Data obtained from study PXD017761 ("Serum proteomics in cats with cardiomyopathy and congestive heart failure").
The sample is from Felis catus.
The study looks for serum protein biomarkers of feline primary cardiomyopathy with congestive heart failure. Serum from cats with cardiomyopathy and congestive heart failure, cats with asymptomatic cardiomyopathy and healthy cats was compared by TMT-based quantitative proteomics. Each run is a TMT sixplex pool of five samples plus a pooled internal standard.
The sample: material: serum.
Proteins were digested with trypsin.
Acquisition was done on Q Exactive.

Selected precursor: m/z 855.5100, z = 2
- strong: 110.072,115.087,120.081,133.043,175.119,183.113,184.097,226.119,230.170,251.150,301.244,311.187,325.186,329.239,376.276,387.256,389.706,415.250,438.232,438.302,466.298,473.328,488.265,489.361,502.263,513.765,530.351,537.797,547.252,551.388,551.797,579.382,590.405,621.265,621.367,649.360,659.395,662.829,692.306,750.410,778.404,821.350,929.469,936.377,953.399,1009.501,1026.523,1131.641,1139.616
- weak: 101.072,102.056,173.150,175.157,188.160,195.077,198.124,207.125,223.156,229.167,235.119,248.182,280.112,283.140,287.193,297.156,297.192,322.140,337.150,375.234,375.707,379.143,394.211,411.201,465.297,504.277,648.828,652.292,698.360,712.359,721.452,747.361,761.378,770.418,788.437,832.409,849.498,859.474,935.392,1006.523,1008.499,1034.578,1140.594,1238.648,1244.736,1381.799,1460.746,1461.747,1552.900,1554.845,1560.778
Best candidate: [TMT6plex]-VHLPGQQMTLK[TMT6plex], firm, 99%
PTMs: a TMT 6/10/11-plex tag on the N-terminus and a TMT 6/10/11-plex tag on K11 | Molecular formula: C71[13C]8H134N18[15N]2O19S | Calculated mass: 1709.0064 Da | Share of listed intensity explained: 32% | Cleavages seen: 9 of 10 | Neutral mass: 1709.005 Da
Fragment ions: 101.072 imm(Q), 110.072 imm(H), 230.170 intact tag, 283.140 int. PGQ, 301.244 a1, 329.239 b1, 376.276 y1, 411.201 int. PGQQ, 438.302 a2, 466.298 b2, 489.361 y2, 551.388 a3, 551.797 b8-H2O²⁺, 579.382 b3, 590.405 y3, 721.452 y4, 849.498 y5, 1034.578 y7, 1131.641 y8, 1244.736 y9, 1381.799 y10